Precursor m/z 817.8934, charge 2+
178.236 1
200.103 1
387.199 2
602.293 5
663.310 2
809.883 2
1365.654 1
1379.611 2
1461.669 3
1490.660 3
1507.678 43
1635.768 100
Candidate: GAAAGGTSMGSSTLVPDR
Probability correct: 60%
Neutral mass: 1633.772 Da
Peak labels: b3 (200.103); y3 (387.199)

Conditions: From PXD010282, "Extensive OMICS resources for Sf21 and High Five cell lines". Species in the dataset: Spodoptera frugiperda and Trichoplusia ni. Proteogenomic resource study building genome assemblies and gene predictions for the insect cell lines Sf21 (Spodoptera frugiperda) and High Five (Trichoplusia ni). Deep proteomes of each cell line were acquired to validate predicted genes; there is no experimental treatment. The sample: strain: High Five; material: cells; extract: tryptic peptides, high pH reversed-phase prefractionated; method: MaxQuant Andromeda peak list, HCD FTMS. Proteolysis: trypsin. Peaks come from MaxQuant's processed lists, in which most multiply charged fragments are given as 1+.